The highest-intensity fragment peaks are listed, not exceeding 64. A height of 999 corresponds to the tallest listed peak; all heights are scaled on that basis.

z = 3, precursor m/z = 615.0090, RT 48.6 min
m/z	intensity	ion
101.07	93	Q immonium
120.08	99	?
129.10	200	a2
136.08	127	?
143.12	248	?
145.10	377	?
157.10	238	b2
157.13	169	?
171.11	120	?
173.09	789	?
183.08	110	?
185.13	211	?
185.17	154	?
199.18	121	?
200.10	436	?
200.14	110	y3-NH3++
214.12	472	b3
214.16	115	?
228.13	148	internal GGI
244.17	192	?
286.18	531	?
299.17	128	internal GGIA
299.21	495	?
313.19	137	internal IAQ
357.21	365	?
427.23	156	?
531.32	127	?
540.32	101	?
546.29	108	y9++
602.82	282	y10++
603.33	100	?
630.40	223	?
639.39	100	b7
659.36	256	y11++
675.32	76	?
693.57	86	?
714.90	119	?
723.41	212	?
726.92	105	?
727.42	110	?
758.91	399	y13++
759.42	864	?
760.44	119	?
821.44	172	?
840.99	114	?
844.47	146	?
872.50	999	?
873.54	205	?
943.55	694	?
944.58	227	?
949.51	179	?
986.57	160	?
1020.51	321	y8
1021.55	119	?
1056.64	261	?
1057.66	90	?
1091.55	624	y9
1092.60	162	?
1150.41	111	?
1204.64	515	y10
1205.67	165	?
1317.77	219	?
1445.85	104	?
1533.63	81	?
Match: VGGIAQIIAAQEEM[Oxidation]LRK
P(correct): 0.90
PTMs: oxidation on M14; Explained intensity: 27%; Protein: Talin-1 (TLN1, Q9Y490); Order not shown by the fragments: V1-G2, A5-Q6, A10-K17

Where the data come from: The sample comes from Homo sapiens. Fragmentation was done with HCD.